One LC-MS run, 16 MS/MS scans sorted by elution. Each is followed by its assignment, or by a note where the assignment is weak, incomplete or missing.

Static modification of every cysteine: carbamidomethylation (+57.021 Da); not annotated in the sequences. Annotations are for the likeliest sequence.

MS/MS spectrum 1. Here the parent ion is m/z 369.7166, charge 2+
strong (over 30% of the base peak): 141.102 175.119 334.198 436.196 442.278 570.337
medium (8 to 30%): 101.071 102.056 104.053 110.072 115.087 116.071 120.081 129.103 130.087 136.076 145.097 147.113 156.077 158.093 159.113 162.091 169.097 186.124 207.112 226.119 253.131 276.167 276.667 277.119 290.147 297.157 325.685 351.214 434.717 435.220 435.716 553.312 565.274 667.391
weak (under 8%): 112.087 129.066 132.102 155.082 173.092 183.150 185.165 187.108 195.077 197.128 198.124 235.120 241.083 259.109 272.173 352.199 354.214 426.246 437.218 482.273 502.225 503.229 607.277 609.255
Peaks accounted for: none made
Possible identities: not identified

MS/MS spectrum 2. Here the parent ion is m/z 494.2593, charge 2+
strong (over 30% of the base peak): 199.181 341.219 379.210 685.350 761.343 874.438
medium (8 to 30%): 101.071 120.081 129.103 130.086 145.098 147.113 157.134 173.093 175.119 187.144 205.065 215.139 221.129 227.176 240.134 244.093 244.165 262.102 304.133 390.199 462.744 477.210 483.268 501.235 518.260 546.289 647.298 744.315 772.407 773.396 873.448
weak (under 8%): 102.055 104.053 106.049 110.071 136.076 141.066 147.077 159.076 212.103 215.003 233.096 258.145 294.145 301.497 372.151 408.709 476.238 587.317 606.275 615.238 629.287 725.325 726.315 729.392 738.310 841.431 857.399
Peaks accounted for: 147.11 -> y1 | 390.20 -> y3 | 518.26 -> y4 | 647.30 -> y5 | 761.34 -> y6 | 227.18 -> b2 | 341.22 -> b3 | 129.10 -> y1-H2O | 130.09 -> y1-NH3 | 258.15 -> y2-H2O | 501.24 -> y4-NH3 | 629.29 -> y5-H2O | 744.32 -> y6-NH3 | 857.40 -> y7-NH3 | 199.18 -> a2 | 244.09 -> internal NE | 372.15 -> internal NEQ | 101.07 -> imm Q | 102.06 -> imm E
Possible identities:
* LLNEQNEK (fairly high)
Mass error: +0.8 ppm | Organism: Gallus gallus | Order not fixed by the main ion series: N6-E7

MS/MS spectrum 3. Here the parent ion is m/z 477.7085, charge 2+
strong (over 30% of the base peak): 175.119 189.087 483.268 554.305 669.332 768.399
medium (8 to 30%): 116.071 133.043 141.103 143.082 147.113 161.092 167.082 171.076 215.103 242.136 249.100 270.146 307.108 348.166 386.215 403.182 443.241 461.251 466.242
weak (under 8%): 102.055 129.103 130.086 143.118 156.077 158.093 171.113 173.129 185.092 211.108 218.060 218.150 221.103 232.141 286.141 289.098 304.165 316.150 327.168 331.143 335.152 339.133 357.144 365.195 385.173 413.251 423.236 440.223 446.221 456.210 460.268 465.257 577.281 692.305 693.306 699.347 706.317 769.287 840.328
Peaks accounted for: 175.12 -> y1 | 335.15 -> y2 | 577.28 -> y4 | 706.32 -> y5 | 249.10 -> b2 | 158.09 -> y1-NH3 | 221.10 -> a2 | 102.06 -> imm E | 133.04 -> imm C(cam)
Possible identities:
* [Gln->pyro-Glu]-QHEEICR (low)

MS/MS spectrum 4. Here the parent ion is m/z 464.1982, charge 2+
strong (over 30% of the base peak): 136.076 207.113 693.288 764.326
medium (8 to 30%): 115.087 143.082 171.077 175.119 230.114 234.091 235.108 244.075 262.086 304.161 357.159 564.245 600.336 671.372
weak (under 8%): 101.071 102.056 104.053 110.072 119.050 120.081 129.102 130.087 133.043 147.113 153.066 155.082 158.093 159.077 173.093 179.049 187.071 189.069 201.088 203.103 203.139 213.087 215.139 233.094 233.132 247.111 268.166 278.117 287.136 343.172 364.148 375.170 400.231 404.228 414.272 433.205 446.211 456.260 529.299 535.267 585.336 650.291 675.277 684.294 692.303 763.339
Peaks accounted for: 175.12 -> y1 | 304.16 -> y2 | 433.21 -> y3 | 564.25 -> y4 | 693.29 -> y5 | 764.33 -> y6 | 235.11 -> b2 | 364.15 -> b3 | 158.09 -> y1-NH3 | 287.14 -> y2-NH3 | 675.28 -> y5-H2O | 207.11 -> a2 | 173.09 -> internal AE-CO | 201.09 -> internal AE | 102.06 -> imm E | 104.05 -> imm M | 136.08 -> imm Y
Possible identities:
* YAEMEER (fairly high)
Mass error: +1.6 ppm | Organism: Gallus gallus | Order not fixed by the main ion series: none

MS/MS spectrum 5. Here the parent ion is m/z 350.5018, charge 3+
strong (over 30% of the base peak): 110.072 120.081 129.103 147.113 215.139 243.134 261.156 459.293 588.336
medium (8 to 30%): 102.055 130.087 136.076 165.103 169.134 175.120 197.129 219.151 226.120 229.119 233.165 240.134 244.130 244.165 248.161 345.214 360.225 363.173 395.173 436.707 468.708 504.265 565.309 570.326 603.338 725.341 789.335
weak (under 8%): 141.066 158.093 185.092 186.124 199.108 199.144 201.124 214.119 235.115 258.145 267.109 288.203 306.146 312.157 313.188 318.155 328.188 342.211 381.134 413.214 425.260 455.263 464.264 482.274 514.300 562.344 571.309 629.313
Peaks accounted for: 147.11 -> y1 | 248.16 -> y2 | 345.21 -> y3 | 482.27 -> y4 | 629.31 -> y5 | 789.34 -> y6 | 395.17 -> y6²⁺ | 468.71 -> y7²⁺ | 129.10 -> y1-H2O | 130.09 -> y1-NH3 | 328.19 -> y3-NH3 | 464.26 -> y4-H2O | 565.31 -> y5-CH4SO | 725.34 -> y6-CH4SO | 363.17 -> y6-CH4SO²⁺ | 436.71 -> y7-CH4SO²⁺ | 233.17 -> a2 | 110.07 -> imm H | 120.08 -> imm F
Possible identities:
* LFCM[Oxidation]HPTK (high)
Mass error: +0.2 ppm | Organism: Gallus gallus | Order not fixed by the main ion series: none

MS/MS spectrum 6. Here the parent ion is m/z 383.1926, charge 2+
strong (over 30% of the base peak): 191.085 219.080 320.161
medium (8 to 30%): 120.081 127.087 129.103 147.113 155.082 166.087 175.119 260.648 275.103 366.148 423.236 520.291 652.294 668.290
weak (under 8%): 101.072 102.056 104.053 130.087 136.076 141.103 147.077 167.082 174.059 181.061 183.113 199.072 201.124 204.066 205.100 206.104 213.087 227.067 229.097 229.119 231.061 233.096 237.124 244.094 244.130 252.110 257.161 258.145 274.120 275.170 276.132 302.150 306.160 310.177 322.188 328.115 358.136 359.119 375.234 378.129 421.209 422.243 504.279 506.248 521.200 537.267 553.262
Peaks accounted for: 147.11 -> y1 | 275.17 -> y3 | 422.24 -> y4 | 537.27 -> y5 | 652.29 -> y6 | 229.12 -> b2 | 129.10 -> y1-H2O | 130.09 -> y1-NH3 | 257.16 -> y3-H2O | 258.15 -> y3-NH3 | 201.12 -> a2 | 120.08 -> imm F
Possible identities:
* IDDFAGK (medium)

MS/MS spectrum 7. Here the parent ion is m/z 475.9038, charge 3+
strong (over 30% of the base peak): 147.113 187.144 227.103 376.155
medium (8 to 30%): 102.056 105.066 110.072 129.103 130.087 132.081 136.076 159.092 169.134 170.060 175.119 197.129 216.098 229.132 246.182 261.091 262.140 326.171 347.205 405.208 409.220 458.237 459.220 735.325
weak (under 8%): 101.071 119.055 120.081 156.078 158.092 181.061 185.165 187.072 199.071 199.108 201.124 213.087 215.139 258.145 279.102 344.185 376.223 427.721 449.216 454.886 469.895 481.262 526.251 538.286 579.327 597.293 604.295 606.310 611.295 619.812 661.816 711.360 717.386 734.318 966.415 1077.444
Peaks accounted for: none made
Possible identities: no reliable match

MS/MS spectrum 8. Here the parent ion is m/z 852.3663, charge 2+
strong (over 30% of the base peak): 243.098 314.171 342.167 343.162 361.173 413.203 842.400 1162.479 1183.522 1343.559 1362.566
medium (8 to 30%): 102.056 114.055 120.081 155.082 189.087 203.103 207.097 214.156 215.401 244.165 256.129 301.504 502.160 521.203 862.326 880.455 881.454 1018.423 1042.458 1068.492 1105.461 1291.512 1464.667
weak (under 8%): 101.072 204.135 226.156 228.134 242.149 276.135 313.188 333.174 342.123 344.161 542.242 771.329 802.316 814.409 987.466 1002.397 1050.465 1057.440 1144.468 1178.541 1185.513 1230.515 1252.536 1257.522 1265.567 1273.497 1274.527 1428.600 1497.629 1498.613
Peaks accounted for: none made
Possible identities: no peptide assigned

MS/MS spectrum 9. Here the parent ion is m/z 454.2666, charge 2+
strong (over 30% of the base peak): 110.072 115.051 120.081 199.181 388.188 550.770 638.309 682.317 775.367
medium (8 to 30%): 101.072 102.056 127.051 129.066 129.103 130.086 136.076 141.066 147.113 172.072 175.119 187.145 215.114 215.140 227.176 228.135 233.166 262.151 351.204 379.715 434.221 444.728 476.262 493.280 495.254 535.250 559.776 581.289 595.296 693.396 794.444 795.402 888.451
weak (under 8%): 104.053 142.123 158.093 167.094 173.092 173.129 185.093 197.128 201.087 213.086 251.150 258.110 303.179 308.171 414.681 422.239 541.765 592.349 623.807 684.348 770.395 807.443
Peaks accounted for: 147.11 -> y1 | 351.20 -> y3 | 422.24 -> y4 | 493.28 -> y5 | 592.35 -> y6 | 693.40 -> y7 | 794.44 -> y8 | 215.14 -> b2 | 129.10 -> y1-H2O | 130.09 -> y1-NH3 | 197.13 -> b2-H2O | 187.15 -> a2 | 120.08 -> imm F
Possible identities:
* ITTVAAFGK (high)
Mass error: +1.3 ppm | Order not fixed by the main ion series: F7-G8

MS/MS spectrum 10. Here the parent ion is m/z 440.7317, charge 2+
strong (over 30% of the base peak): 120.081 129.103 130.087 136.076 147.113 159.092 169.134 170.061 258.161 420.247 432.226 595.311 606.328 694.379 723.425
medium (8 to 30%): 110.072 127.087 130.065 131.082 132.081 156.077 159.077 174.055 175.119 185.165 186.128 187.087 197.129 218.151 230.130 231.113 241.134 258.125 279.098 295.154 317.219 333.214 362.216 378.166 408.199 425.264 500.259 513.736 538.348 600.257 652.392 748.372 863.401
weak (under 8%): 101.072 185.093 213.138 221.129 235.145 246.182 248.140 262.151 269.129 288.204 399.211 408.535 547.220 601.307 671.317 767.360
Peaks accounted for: 147.11 -> y1 | 218.15 -> y2 | 317.22 -> y3 | 595.31 -> y5 | 694.38 -> y6 | 129.10 -> y1-H2O | 130.09 -> y1-NH3 | 258.16 -> a2 | 378.17 -> internal VYD | 136.08 -> imm Y | 159.09 -> imm W
Possible identities:
* WVYDVAK (fairly high)
Mass error: -0.2 ppm | Order not fixed by the main ion series: Y3-D4
Another precursor seems to contribute: VPVYDFTTHSR/3 at m/z 441.22, with 175.12 -> y1 | 197.13 -> b2 | 262.15 -> y2 | 399.21 -> y3 | 500.26 -> y4 | 601.31 -> y5 | 748.37 -> y6 | 863.40 -> y7

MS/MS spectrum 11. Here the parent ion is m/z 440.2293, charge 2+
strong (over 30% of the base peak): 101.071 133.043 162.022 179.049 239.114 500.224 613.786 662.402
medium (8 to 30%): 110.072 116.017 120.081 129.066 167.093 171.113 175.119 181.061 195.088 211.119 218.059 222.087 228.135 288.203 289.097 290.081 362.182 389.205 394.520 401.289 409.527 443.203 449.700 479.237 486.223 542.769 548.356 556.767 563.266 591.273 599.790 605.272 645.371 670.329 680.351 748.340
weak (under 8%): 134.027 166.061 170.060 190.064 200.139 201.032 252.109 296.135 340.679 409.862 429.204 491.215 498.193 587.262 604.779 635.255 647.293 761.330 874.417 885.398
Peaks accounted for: 175.12 -> y1 | 288.20 -> y2 | 401.29 -> y3 | 548.36 -> y4 | 662.40 -> y5 | 218.06 -> b2 | 645.37 -> y5-NH3 | 190.06 -> a2 | 120.08 -> imm F | 133.04 -> imm C(cam)
Possible identities:
* GCNFLLR (fairly high)
Mass error: +0.9 ppm | Organism: Gallus gallus | Order not fixed by the main ion series: G1-C2
Another precursor seems to contribute: THGSDHLHNLNLLQC/4 at m/z 440.46, with 179.05 -> y1 | 239.11 -> b2 | 296.14 -> b3 | 498.19 -> b5 | 635.26 -> b6 | 748.34 -> b7 | 885.40 -> b8

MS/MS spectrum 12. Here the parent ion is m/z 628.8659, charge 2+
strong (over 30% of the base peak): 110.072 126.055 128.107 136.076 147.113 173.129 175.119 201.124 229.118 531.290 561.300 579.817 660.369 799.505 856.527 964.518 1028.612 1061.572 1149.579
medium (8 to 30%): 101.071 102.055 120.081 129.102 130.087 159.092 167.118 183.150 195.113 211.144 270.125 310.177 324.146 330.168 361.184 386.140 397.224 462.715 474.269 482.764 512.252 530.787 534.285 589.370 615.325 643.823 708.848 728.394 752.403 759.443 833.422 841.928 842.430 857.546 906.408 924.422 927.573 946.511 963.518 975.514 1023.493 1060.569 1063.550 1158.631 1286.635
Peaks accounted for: 175.12 -> y1 | 589.37 -> y5 | 799.51 -> y7 | 856.53 -> y8 | 927.57 -> y9 | 1028.61 -> y10 | 229.12 -> b2 | 330.17 -> b3 | 201.12 -> a2 | 102.06 -> imm E
Possible identities:
* VETAGPITILSR (fairly high)
Mass error: +2.9 ppm | Organism: Gallus gallus | Order not fixed by the main ion series: V1-E2, P6-I7, T8-S11
Another precursor seems to contribute: VTPLWHSSSEVVSIADR/3 at m/z 628.33, with 361.18 -> y3 | 474.27 -> y4 | 561.30 -> y5 | 660.37 -> y6 | 759.44 -> y7 | 975.51 -> y9 | 1149.58 -> y11 | 1286.64 -> y12

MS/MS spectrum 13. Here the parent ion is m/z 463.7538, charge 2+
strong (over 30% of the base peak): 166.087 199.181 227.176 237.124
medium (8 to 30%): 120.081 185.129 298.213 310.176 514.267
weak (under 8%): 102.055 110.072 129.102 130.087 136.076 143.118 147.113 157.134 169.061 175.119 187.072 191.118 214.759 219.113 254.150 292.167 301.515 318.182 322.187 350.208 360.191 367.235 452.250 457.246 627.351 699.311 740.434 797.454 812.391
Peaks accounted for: 147.11 -> y1 | 310.18 -> y2 | 457.25 -> y3 | 514.27 -> y4 | 627.35 -> y5 | 740.43 -> y6 | 797.45 -> y7 | 187.07 -> b2 | 129.10 -> y1-H2O | 130.09 -> y1-NH3 | 292.17 -> y2-H2O | 169.06 -> b2-H2O | 452.25 -> b5-H2O | 102.06 -> a1 | 120.08 -> imm F | 136.08 -> imm Y
Possible identities:
* EGLLGFYK (high)
Mass error: +2.3 ppm | Order not fixed by the main ion series: none

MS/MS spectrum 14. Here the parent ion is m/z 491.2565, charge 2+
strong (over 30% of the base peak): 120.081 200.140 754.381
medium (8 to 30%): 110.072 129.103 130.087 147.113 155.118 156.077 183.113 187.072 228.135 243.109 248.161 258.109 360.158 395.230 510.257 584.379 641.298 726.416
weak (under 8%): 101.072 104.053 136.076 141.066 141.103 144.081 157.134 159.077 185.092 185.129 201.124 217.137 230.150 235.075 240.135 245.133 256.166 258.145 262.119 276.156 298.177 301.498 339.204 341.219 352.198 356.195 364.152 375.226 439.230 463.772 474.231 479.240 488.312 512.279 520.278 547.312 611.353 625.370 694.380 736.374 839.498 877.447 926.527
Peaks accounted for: 147.11 -> y1 | 248.16 -> y2 | 395.23 -> y3 | 510.26 -> y4 | 641.30 -> y5 | 754.38 -> y6 | 228.14 -> b2 | 341.22 -> b3 | 129.10 -> y1-H2O | 130.09 -> y1-NH3 | 230.15 -> y2-H2O | 736.37 -> y6-H2O | 200.14 -> a2 | 217.14 -> internal LM-CO | 245.13 -> internal LM | 360.16 -> internal LMD | 364.15 -> internal DFT | 104.05 -> imm M | 120.08 -> imm F
Possible identities:
* NILMDFTK (high)
Mass error: -1.7 ppm | Organism: Gallus gallus | Order not fixed by the main ion series: N1-I2
Another precursor seems to contribute: QGVFNSLTHIVEK/3 at m/z 491.27, with 276.16 -> y2 | 375.23 -> y3 | 488.31 -> y4 | 625.37 -> y5 | 726.42 -> y6 | 839.50 -> y7 | 926.53 -> y8

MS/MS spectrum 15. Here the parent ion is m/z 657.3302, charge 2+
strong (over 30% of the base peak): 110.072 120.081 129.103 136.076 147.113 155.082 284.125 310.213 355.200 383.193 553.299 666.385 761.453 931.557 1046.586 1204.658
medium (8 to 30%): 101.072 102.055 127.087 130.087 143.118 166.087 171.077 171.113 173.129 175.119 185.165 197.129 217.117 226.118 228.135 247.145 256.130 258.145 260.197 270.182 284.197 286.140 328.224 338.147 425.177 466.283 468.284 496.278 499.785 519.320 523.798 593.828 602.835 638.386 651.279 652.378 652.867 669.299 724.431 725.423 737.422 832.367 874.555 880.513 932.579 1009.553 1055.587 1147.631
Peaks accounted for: none made
Possible identities: not identified
Several fragments fit a peptide of similar m/z: EAHSPFYQEGVSYTLLK/3 at m/z 657.00, with 147.11 -> y1 | 260.20 -> y2 | 338.15 -> b3 | 425.18 -> b4 | 669.30 -> b6 | 832.37 -> b7 | 880.51 -> y8 | 1009.55 -> y9

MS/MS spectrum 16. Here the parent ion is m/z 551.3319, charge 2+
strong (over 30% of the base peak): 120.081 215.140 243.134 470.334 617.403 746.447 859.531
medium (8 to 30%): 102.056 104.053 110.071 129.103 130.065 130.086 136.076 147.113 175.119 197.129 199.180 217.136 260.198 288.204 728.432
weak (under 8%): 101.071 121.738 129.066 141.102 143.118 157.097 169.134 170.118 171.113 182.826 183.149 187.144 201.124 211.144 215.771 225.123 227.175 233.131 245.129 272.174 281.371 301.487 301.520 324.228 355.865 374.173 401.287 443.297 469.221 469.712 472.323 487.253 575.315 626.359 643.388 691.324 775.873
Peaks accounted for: 147.11 -> y1 | 260.20 -> y2 | 470.33 -> y4 | 617.40 -> y5 | 746.45 -> y6 | 859.53 -> y7 | 243.13 -> b2 | 129.10 -> y1-H2O | 130.09 -> y1-NH3 | 728.43 -> y6-H2O | 225.12 -> b2-H2O | 102.06 -> a1 | 215.14 -> a2 | 183.15 -> internal PI-CO | 199.18 -> internal II-CO | 211.14 -> internal PI | 217.14 -> internal FP-CO | 227.18 -> internal II | 245.13 -> internal FP | 324.23 -> internal PIL | 374.17 -> internal EFP | 487.25 -> internal IEFP | 120.08 -> imm F
Possible identities:
* EIIEFPILK (fairly high)
Mass error: +1.0 ppm | Order not fixed by the main ion series: E1-I2, P6-I7

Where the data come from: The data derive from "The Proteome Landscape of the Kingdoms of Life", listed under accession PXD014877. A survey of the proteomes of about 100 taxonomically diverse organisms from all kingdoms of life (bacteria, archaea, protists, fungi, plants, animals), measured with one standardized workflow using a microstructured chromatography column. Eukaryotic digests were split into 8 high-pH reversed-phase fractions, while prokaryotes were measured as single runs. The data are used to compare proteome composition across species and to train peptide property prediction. Recorded for this sample: organism: Gallus gallus; fraction: high-pH fraction 7. Peptides were generated by digestion with trypsin. The peptide ions were fragmented by HCD; the mass spectrometer was Q Exactive.